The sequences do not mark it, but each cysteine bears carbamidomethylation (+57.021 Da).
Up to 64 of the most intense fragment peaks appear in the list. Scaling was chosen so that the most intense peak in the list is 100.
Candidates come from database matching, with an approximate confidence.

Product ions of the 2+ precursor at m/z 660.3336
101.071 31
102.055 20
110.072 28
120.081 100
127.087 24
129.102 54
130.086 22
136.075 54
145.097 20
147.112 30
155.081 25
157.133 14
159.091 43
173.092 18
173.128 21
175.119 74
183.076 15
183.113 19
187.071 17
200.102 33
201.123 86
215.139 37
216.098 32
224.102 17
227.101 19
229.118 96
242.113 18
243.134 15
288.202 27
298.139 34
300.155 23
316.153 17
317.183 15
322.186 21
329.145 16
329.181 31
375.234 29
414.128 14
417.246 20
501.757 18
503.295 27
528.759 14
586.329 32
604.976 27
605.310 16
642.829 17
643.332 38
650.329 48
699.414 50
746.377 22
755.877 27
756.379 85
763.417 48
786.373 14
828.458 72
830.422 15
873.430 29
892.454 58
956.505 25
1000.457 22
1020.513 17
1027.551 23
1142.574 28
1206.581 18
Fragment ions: y1 +R 175.119; y2 +L 288.202; y3 +S 375.234; y4 +Q 503.295; y5 +M[Oxidation] 650.329; y6 +I 763.417; y7 +E 892.454; y8 +Q 1020.513; y10 +DA 1206.581; b2 +ID 229.118; b3 +A 300.155; y5-CH4SO 586.329; y6-CH4SO 699.414; y7-CH4SO 828.458; y8-H2O²⁺ 501.757; y9-CH4SO 1027.551; y10-CH4SO 1142.574; a2 201.123; internal-AQE 329.145; internal-QSL 329.181; Q immonium 101.071; E immonium 102.055
Peptide: IDAQEIM[Oxidation]QSLR
Assignment confidence: near certain
Theoretical neutral mass: 1318.6551 Da
Error: -1.9 ppm
Explained intensity: 43%
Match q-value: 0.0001
From protein: Mitochondrial adenyl nucleotide antiporter SLC25A25 (SLC25A25, Q6KCM7)
Species: Homo sapiens
Precursor neutral mass: 1318.653 Da
Order not fixed by the main ion series: none

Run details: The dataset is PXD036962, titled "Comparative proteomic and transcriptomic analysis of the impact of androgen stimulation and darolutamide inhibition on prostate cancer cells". Organism(s): Homo sapiens. Recorded for this sample: strain: VCaP; material: prostate cancer cell line. The protease here was trypsin. The spectra come from Q Exactive Plus, and fragmentation was by HCD.